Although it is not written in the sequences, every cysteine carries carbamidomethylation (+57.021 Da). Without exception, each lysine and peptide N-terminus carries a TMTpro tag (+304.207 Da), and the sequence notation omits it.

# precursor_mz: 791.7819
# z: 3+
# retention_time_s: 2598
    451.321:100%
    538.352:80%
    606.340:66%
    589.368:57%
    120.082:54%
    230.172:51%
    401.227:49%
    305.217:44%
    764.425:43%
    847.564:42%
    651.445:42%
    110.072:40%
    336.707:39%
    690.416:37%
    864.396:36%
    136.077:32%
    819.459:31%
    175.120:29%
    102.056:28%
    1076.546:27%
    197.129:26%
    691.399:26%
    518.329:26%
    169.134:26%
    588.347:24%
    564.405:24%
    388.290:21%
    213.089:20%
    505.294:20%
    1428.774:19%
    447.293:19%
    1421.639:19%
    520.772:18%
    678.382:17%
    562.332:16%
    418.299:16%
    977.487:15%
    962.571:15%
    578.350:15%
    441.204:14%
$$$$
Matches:
1. AAAATETSSVFADPVISK (confidence 99%)
PTMs: only the fixed ones; Calculated monoisotopic mass: 2372.3084 Da; Precursor error: +6.5 ppm; Intensity explained: 48%; Bond coverage: 9 of 17; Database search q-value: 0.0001; Source protein: Small ribosomal subunit protein uS7m (Mrps7, Q80X85); Protein's organism: Mus musculus
Annotation:
451.321  y1
538.352  y2
589.368  b4
120.082  imm F
305.217  cleaved tag
847.564  y5
651.445  y3
690.416  b5
819.459  b6
102.056  imm E
197.129  int. PV
518.329  b3
169.134  int. PV-CO
213.089  int. DP
447.293  b2

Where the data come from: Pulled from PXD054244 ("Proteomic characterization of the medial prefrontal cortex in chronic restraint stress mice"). Sample species: Mus musculus. Digested with trypsin. Instrument = Orbitrap Fusion Lumos.